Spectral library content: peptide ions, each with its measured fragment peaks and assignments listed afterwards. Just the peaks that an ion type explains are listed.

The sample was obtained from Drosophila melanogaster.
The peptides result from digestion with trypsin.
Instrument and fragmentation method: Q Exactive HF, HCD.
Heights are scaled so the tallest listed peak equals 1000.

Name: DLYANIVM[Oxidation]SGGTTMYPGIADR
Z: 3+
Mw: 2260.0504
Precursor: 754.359
mass_to_charge: [158.093,175.119,186.089,200.140,201.124,205.102,228.135,229.119,233.096,268.167,290.148,314.674,349.152,361.182,392.182,462.238,474.266,531.293,560.240,577.266,611.317,628.342,673.320,690.343,773.403,791.411,922.451,1023.484,1124.545,1181.580,1307.620,1325.614]
y: [27,246,21,32,344,24,42,198,18,25,20,233,45,90,177,31,24,190,33,41,36,1000,31,101,28,372,206,158,29,26,29,88]
assignment: ["y1-NH3","y1","int AN","int NI-CO","a2","int TM-CO","int NI","b2","int TM","int PGI","y2","y6++","int YAN","y3","b3","int LYAN","y4","y5","b5-NH3","b5","y6-NH3","y6","b6-NH3","b6","y7-H2O","y7","y8","b9","y10","y11","y13-H2O","y13"]
Match probability: 99%